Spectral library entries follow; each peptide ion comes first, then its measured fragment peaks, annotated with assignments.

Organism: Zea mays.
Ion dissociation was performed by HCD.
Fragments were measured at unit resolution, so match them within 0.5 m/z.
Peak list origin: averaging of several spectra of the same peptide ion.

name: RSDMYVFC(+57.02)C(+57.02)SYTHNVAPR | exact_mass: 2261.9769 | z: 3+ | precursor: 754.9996
- (183.20,27)
- (523.45,7)
- (556.42,64) = y5
- (625.40,10) = a5
- (653.39,59) = b5
- (654.36,14) = b5 M+1
- (655.29,5)
- (685.09,22)
- (693.50,65) = y6
- (694.48,17) = y6 M+1
- (711.49,10)
- (719.52,4)
- (725.44,15)
- (752.49,100) = b6
- (794.54,60) = y7
- (795.54,19) = y7 M+1
- (871.53,16) = a7
- (897.61,8)
- (899.49,58) = b7
- (900.51,24) = b7 M+1
- (912.56,9)
- (957.61,35) = y8
- (958.61,21) = y8 M+1
- (969.59,10)
- (1027.65,20) = y9-NH3
- (1044.63,40) = y9
- (1045.59,17) = y9 M+1
- (1059.53,18) = b8
- (1204.63,33) = y10
- (1289.55,7) = b10-NH3
- (1307.59,7)
- (1364.68,22) = y11
- (1511.76,10) = y12
- (1552.70,6) = b12-H2O
- (1570.72,10) = b12
- (1571.77,6) = b12 M+1
//
Assignment confidence: 0.99

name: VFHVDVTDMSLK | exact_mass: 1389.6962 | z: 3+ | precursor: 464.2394
- (129.43,49)
- (130.17,19) = y1-NH3
- (134.15,6)
- (136.12,16)
- (137.35,17)
- (147.13,46) = y1
- (158.11,7)
- (159.07,7)
- (166.15,8)
- (171.12,20)
- (173.15,17)
- (175.15,25)
- (187.17,12)
- (191.23,9)
- (192.10,8)
- (199.16,6)
- (201.16,13)
- (209.16,29)
- (212.21,8)
- (215.21,6)
- (217.13,13)
- (219.17,32) = a2
- (237.19,20)
- (242.26,7)
- (247.14,16) = b2
- (257.19,10)
- (260.21,29) = y2
- (261.27,6)
- (268.15,18)
- (285.23,65)
- (286.21,10)
- (299.80,20) = b5^2
- (314.20,10)
- (326.45,14)
- (327.44,8)
- (334.21,37)
- (335.30,16)
- (344.22,6)
- (347.32,47) = y3
- (348.20,12)
- (352.26,47)
- (353.25,6)
- (361.22,17)
- (366.27,11) = b3-H2O
- (384.30,78) = b3
- (385.28,13) = b3 M+1
- (399.28,10)
- (417.21,11)
- (435.25,8)
- (438.28,7)
- (451.26,9)
- (455.38,7)
- (460.36,16) = y4-H2O
- (470.26,9)
- (478.33,56) = y4
- (479.36,9) = y4 M+1
- (483.36,18) = b4
- (499.35,45)
- (500.29,13)
- (505.40,6)
- (517.36,54)
- (518.33,10)
- (522.40,7)
- (527.28,7)
- (529.48,6)
- (530.45,7)
- (539.34,16)
- (554.46,7)
- (557.29,12) = b10-H2O^2
- (570.37,11) = a5
- (572.89,11) = y10^2
- (575.38,6) = y5-H2O
- (588.41,34)
- (589.34,8)
- (593.41,70) = y5
- (594.42,11) = y5 M+1
- (597.66,10)
- (598.38,100) = b5
- (599.40,21) = b5 M+1
- (610.46,8)
- (626.44,8)
- (628.49,6)
- (638.38,19)
- (651.44,7)
- (652.53,7)
- (656.41,22)
- (669.47,13)
- (681.42,6)
- (694.42,44) = y6
- (695.49,9) = y6 M+1
- (697.44,24) = b6
- (698.38,8) = b6 M+1
- (735.47,20)
- (736.43,7)
- (793.55,8) = y7
- (803.47,8)
- (815.53,7)
- (908.53,13) = y8
- (1007.58,20) = y9
- (1008.62,7) = y9 M+1
//
Assignment confidence: 0.99